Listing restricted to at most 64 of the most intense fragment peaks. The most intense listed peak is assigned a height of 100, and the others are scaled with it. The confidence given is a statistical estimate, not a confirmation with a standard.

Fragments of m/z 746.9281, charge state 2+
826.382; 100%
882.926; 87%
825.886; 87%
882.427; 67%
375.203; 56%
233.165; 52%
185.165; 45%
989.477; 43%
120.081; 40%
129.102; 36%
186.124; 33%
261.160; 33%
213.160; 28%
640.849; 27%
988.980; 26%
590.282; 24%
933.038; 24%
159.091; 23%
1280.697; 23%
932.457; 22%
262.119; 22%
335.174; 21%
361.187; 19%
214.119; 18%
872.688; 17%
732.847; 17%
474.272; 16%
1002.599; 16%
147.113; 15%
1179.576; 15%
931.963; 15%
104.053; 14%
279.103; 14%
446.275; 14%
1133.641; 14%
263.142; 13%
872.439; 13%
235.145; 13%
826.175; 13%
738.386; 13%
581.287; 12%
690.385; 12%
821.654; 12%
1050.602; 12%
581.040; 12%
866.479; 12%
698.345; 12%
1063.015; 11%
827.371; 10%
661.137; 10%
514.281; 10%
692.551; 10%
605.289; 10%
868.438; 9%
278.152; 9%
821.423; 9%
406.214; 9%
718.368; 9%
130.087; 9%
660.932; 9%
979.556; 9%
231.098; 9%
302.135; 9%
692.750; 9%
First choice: IVTEALKKALFME
Estimated confidence: 99%
Mods: none
Theoretical neutral mass: 1491.8371 Da
Precursor mass error: +3.1 ppm
Share of listed intensity explained: 19%
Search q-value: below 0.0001
Taxon: Akkermansia muciniphila
Neutral mass: 1491.842 Da
Assignments:
826.382; 100% <?>
882.926; 87% <?>
825.886; 87% <?>
882.427; 67% <?>
375.203; 56% <?>
233.165; 52% <?>
185.165; 45% <a2>
989.477; 43% <?>
120.081; 40% <imm(F)>
129.102; 36% <?>
186.124; 33% <?>
261.160; 33% <?>
213.160; 28% <b2>
640.849; 27% <y11 2+>
988.980; 26% <?>
590.282; 24% <?>
933.038; 24% <?>
159.091; 23% <?>
1280.697; 23% <y11>
932.457; 22% <?>
262.119; 22% <?>
335.174; 21% <?>
361.187; 19% <y6-NH3 2+>
214.119; 18% <?>
872.688; 17% <?>
732.847; 17% <?>
474.272; 16% <?>
1002.599; 16% <?>
147.113; 15% <?>
1179.576; 15% <?>
931.963; 15% <?>
104.053; 14% <imm(M)>
279.103; 14% <y2>
446.275; 14% <?>
1133.641; 14% <?>
263.142; 13% <?>
872.439; 13% <?>
235.145; 13% <?>
826.175; 13% <?>
738.386; 13% <y6>
581.287; 12% <?>
690.385; 12% <y12 2+>
821.654; 12% <?>
1050.602; 12% <y9>
581.040; 12% <?>
866.479; 12% <y7>
698.345; 12% <?>
1063.015; 11% <?>
827.371; 10% <?>
661.137; 10% <?>
514.281; 10% <b5>
692.551; 10% <?>
605.289; 10% <?>
868.438; 9% <?>
278.152; 9% <?>
821.423; 9% <?>
406.214; 9% <?>
718.368; 9% <?>
130.087; 9% <?>
660.932; 9% <?>
979.556; 9% <y8>
231.098; 9% <?>
302.135; 9% <?>
692.750; 9% <?>

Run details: Taxonomy: Akkermansia muciniphila ATCC BAA-835. Proteins were subjected to digestion with trypsin. Precursors were fragmented using HCD; instrument: Orbitrap Exploris 480.